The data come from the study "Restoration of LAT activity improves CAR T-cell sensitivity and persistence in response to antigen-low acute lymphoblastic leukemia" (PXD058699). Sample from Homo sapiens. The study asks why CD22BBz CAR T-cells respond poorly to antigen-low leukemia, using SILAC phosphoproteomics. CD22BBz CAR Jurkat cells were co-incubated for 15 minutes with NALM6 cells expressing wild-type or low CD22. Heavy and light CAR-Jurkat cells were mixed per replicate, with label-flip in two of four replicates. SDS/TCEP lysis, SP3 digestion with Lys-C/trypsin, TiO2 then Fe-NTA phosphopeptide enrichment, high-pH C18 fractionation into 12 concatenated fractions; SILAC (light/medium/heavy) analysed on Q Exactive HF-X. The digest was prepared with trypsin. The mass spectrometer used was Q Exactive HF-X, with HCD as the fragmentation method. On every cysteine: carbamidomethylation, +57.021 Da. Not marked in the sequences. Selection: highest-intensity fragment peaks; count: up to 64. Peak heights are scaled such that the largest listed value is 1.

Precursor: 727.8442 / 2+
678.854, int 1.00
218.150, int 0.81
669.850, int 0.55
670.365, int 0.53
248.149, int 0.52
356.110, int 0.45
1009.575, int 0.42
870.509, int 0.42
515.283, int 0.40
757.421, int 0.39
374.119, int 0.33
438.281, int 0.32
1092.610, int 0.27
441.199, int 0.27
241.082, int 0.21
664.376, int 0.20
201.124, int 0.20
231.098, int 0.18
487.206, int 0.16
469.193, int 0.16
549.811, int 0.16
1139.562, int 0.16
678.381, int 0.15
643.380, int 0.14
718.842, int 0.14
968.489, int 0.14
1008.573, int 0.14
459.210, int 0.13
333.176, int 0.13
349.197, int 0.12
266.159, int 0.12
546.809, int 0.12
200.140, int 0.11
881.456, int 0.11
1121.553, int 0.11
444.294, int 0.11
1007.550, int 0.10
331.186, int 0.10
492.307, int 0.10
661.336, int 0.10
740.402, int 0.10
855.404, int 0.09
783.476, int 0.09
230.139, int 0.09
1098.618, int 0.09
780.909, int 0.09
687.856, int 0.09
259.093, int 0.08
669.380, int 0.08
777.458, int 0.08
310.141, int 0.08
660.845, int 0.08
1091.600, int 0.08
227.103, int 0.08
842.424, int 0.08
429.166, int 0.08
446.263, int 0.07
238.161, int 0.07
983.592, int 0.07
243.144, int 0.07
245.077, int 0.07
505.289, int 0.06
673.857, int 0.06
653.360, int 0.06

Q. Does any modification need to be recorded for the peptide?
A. Yes, namely phosphorylation on S8.

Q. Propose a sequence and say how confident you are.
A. EEDILNKS(+79.97)LDAK, 0.99

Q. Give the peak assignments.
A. 200.140: y2-H2O; 201.124: y2-NH3; 218.150: y2; 231.098: a2; 241.082: b2-H2O; 243.144: internal NK; 245.077: internal ED; 259.093: b2; 333.176: y3; 356.110: b3-H2O; 374.119: b3; 446.263: y4; 459.210: a4; 469.193: b4-H2O; 487.206: b4; 492.307: y9-H3PO4++; 515.283: y5-H3PO4; 549.811: y10-H3PO4++; 643.380: y6-H3PO4; 678.854: precursor-H3PO4++; 718.842: precursor-H2O++; 757.421: y7-H3PO4; 842.424: b7; 855.404: y7; 870.509: y8-H3PO4; 968.489: y8; 983.592: y9-H3PO4; 1098.618: y10-H3PO4; 1139.562: b10-H3PO4

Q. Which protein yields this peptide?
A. HAUS augmin-like complex subunit 6 (HAUS6, Q7Z4H7), residues 936 to 947.

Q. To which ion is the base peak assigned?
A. What appears at m/z 678.854 is precursor-H3PO4++, namely the whole peptide after loss of phosphoric acid.

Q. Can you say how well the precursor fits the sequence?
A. Computed m/z 727.8424, giving +2.5 ppm error.